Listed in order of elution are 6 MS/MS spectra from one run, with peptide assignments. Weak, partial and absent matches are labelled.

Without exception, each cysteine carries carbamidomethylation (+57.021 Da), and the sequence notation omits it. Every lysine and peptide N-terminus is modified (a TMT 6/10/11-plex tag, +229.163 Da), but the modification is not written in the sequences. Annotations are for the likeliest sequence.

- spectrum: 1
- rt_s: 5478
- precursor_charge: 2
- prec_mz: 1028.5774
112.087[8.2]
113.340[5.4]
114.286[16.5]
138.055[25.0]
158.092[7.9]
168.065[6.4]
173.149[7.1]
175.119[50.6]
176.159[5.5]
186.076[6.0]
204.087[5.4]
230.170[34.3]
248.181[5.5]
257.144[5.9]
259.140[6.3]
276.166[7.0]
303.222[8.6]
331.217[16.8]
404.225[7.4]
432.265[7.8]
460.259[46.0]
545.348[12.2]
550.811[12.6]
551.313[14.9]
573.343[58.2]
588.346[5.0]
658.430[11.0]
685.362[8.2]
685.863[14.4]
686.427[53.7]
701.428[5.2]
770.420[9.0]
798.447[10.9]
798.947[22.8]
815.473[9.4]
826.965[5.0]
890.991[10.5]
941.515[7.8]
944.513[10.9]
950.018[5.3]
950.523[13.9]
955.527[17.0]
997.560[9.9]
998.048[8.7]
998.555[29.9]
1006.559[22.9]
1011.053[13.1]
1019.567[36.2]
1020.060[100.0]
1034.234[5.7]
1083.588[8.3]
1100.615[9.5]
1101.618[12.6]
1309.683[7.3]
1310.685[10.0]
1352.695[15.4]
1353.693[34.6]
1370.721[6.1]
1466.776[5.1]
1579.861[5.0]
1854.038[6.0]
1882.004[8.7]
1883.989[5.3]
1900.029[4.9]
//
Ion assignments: 175.12 = y1 +R; 276.17 = y2 +T; 404.23 = y3 +Q; 588.35 = y5 +AI; 701.43 = y6 +L; 815.47 = y7 +N; 944.51 = y8 +E; 1100.62 = y9 +R; 550.81 = y9(2+); 685.36 = y12(2+) +PGD; 798.45 = y14(2+) +LL; 331.22 = b1 +T; 460.26 = b2 +E; 573.34 = b3 +L; 686.43 = b4 +L; 955.53 = b7 +PGD; 158.09 = y1-NH3; 259.14 = y2-NH3; 1083.59 = y9-NH3; 1352.70 = y12-NH3; 303.22 = a1; 432.27 = a2; 545.35 = a3; 658.43 = a4; 1019.57 = parent-NH3(2+); 112.09 = immonium R-NH3; 230.17 = whole tag; 551.31 = y9(2+) 13C; 685.86 = y12(2+) 13C; 798.95 = y14(2+) 13C; 1020.06 = parent-NH3(2+) 13C; 1101.62 = y9 13C; 1353.69 = y12-NH3 13C
Peptide candidates:
1. TELLPGDRENLAIQTR as its M+1 isotope (confidence 0.99)
Matched intensity: 70%
Stretches of unproven order: P5-D7, A12-I13

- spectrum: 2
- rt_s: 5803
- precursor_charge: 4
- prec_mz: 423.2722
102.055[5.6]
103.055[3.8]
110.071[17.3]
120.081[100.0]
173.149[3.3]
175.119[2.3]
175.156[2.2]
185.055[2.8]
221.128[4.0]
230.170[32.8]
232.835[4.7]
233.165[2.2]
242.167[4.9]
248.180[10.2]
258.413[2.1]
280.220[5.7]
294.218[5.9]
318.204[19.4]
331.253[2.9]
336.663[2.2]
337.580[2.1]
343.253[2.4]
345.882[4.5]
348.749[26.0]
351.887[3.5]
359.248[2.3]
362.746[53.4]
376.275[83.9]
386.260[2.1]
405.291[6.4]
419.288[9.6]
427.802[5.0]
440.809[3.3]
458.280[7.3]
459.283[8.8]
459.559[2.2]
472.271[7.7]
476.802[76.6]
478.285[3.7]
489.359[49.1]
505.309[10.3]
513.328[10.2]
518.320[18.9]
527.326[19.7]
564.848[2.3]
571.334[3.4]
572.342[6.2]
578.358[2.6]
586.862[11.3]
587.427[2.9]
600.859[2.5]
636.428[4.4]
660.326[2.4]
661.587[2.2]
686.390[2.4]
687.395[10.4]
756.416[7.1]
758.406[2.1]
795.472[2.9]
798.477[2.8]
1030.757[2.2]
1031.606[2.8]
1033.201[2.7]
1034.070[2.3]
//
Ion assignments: 376.28 = y1 +K; 489.36 = y2 +L; 636.43 = y3 +F; 587.43 = b1 +K; 294.22 = b1(2+); 362.75 = b2(2+) +H; 242.17 = b2(3+); 419.29 = b3(2+) +L; 476.80 = b4(2+) +D; 318.20 = b4(3+); 527.33 = b5(2+) +T; 351.89 = b5(3+); 600.86 = b6(2+) +F; 359.25 = y1-NH3; 518.32 = b5-H2O(2+); 110.07 = immonium H; 120.08 = immonium F; 230.17 = whole tag
Peptide candidates:
1. KHLDTFLK as its M+1 isotope (confidence 0.99)
Matched intensity: 69%
Stretches of unproven order: none

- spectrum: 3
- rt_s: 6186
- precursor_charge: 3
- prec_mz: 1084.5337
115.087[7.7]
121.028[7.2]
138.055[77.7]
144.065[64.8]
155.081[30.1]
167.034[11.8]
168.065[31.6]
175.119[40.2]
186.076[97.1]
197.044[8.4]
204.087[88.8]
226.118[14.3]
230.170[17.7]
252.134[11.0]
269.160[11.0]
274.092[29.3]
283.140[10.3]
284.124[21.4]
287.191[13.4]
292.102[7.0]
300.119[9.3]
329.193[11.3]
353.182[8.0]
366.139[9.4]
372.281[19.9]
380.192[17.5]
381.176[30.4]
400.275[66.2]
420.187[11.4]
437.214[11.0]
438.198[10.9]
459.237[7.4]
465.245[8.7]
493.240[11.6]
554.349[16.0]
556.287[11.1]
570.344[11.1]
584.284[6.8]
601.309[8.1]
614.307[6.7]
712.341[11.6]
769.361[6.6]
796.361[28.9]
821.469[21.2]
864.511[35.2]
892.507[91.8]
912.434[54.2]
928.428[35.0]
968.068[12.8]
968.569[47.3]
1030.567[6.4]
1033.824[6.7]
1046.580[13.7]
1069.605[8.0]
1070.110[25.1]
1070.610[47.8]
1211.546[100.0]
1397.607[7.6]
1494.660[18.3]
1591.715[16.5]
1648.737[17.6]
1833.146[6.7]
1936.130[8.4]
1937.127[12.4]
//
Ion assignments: 175.12 = y1 +R; 329.19 = y3 +GP; 614.31 = y6 +GPM; 912.43 = y10; 1211.55 = y13 +P[Oxidation]GE; 1397.61 = y15 +GE; 1494.66 = y16 +P; 1591.72 = y17 +P; 796.36 = y17(2+); 1648.74 = y18 +G; 287.19 = b1 +G; 400.28 = b2 +L; 554.35 = b4 +PG; 821.47 = b7 +PP[Oxidation]G; 892.51 = b8 +A; 1046.58 = b10 +PG; 372.28 = a2; 864.51 = a8; 226.12 = GAP internal; 252.13 = PGP internal; 283.14 = GPQ internal; 284.12 = PGE internal; 300.12 = GEP[Oxidation] internal; 380.19 = PGPQ internal; 381.18 = PPGE internal; 437.21 = PGPQG internal; 493.24 = PGPP[Oxidation]GA internal; 584.28 = PGPQGF internal; 230.17 = whole tag
Peptide candidates:
1. GLPGPP[Oxidation]GAPGPQGFQGPPGEP[Oxidation]GEPGGSGPMGPR (confidence 0.20)
2. GLP[Oxidation]GPPGAPGPQGFQGPPGEP[Oxidation]GEPGGSGPMGPR (confidence 0.05)
3. GLPGPP[Oxidation]GAPGPQGFQGPPGEPGEP[Oxidation]GGSGPMGPR (confidence 0.05)
4. none of these (confidence 0.70)

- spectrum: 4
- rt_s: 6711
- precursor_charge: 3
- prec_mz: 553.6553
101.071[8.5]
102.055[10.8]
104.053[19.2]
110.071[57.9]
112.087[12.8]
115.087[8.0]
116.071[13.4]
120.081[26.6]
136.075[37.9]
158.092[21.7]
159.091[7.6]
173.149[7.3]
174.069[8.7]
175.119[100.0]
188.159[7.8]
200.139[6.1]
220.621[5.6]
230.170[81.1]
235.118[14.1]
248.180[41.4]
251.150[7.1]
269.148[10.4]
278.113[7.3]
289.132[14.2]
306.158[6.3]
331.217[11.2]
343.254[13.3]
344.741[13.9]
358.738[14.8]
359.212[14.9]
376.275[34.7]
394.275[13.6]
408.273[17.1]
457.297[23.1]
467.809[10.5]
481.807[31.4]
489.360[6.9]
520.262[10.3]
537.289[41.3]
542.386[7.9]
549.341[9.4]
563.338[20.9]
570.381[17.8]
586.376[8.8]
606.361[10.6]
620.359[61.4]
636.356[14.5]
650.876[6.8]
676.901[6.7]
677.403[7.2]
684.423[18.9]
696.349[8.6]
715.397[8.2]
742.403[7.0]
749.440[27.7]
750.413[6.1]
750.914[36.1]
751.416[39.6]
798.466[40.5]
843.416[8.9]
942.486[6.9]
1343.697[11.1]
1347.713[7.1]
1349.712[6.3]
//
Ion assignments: 175.12 = y1 +R; 306.16 = y2 +M; 696.35 = y5 +YNI; 843.42 = y6 +F; 942.49 = y7 +V; 359.21 = b1 +E; 358.74 = b2(2+) +K; 408.27 = b3(2+) +V; 481.81 = b4(2+) +F; 563.34 = b5(2+) +Y; 620.36 = b6(2+) +N; 676.90 = b7(2+) +I; 158.09 = y1-NH3; 289.13 = y2-NH3; 331.22 = a1; 102.06 = immonium E; 104.05 = immonium M; 112.09 = immonium R-NH3; 120.08 = immonium F; 136.08 = immonium Y; 230.17 = whole tag; 677.40 = b7(2+) 13C
Peptide candidates:
1. EKVFYNIMR as its M+1 isotope (confidence 0.99)
Matched intensity: 45%
Stretches of unproven order: none

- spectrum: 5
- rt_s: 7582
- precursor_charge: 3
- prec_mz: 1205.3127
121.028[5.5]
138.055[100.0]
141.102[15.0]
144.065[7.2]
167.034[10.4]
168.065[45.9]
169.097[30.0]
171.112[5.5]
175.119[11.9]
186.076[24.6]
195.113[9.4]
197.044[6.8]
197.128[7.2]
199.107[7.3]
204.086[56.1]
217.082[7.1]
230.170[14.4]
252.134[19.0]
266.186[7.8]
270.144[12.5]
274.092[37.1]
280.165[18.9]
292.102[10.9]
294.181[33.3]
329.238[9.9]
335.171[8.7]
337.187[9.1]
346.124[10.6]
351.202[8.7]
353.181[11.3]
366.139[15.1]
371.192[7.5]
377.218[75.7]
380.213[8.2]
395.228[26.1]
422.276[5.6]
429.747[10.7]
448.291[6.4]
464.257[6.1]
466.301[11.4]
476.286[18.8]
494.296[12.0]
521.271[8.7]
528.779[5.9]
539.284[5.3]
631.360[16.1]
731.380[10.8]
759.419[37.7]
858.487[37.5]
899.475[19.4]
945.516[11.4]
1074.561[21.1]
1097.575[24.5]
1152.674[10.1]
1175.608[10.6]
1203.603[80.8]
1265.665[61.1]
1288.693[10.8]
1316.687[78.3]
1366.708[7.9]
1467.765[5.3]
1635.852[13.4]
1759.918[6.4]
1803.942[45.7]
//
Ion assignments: 175.12 = y1 +R; 731.38 = y7; 899.48 = y9 +PA; 1097.58 = y11 +PT; 1265.67 = y13 +PA; 1366.71 = y14 +T; 1467.77 = y15 +T; 1635.85 = y17 +PA; 1803.94 = y19 +PA; 329.24 = b1 +V; 631.36 = b4 +SSQ; 759.42 = b5 +Q; 858.49 = b6 +V; 945.52 = b7 +S; 1074.56 = b8 +E; 1203.60 = b9 +E; 1316.69 = b10 +L; 1175.61 = a9; 1288.69 = a10; 252.13 = PAT-H2O internal; 270.14 = PAT internal; 294.18 = PPV internal; 337.19 = PAPA internal; 346.12 = SEE internal; 371.19 = PATT internal; 395.23 = PPVT internal; 494.30 = PPVTV internal; 539.28 = PAPATT internal; 230.17 = whole tag
Peptide candidates:
1. VSSQQVSEELPPVTVPAPATTPAPTPAPASMAVR as its M+1 isotope (confidence 0.99)
Matched intensity: 51%
Stretches of unproven order: S2-Q4, P11-V15, P16-A17, P18-A19, P22-A23, P24-T25, P26-A27, P28-V33

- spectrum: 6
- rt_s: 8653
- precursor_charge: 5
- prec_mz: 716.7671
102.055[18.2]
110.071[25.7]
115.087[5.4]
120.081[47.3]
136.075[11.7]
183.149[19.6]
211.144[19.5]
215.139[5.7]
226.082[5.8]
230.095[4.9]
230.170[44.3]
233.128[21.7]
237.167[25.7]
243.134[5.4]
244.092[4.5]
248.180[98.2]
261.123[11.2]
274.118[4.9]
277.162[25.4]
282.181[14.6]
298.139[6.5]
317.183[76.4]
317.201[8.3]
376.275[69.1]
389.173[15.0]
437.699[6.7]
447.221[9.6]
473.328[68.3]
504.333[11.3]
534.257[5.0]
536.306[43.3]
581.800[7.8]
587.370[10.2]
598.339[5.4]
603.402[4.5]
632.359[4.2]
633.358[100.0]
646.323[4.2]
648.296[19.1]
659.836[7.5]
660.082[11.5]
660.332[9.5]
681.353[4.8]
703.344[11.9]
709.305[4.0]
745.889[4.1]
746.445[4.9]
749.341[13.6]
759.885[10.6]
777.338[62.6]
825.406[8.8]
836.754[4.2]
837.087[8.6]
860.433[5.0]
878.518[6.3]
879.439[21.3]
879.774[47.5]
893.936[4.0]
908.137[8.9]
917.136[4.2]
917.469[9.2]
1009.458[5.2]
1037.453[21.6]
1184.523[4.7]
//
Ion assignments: 376.28 = y1 +K; 536.31 = y2 +C; 633.36 = y3 +P; 317.18 = y3(2+); 746.45 = y4 +L; 447.22 = b2 +GC; 534.26 = b3 +S; 648.30 = b4 +N; 777.34 = b5 +E; 1037.45 = b7 +PY; 1184.52 = b8 +F; 749.34 = a5; 1009.46 = a7; 183.15 = PL-CO internal; 211.14 = PL internal; 215.14 = LT internal; 226.08 = NE-H2O internal; 233.13 = PY-CO internal; 244.09 = NE internal; 261.12 = PY internal; 282.18 = PLA internal; 102.06 = immonium E; 110.07 = immonium H; 120.08 = immonium F; 136.08 = immonium Y; 230.17 = whole tag
Peptide candidates:
1. GCSNEPYFGSLTALVCQHSITPLALPCK as its M+1 isotope (confidence 0.60)
2. GCSNEPYFGSLTALVCQ[Deamidated]HSITPLALPCK (confidence 0.30)

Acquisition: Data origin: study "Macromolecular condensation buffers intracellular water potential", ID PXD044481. The biological material was derived from Mus musculus. Conditions of this sample: material: primary lung fibroblasts; tmt channels: control, hypoosmotic, hyperosmotic, low temperature, high temperature (duplicates) mixed in one run. Proteins were digested with trypsin. Note that the data were acquired on Q Exactive with HCD fragmentation.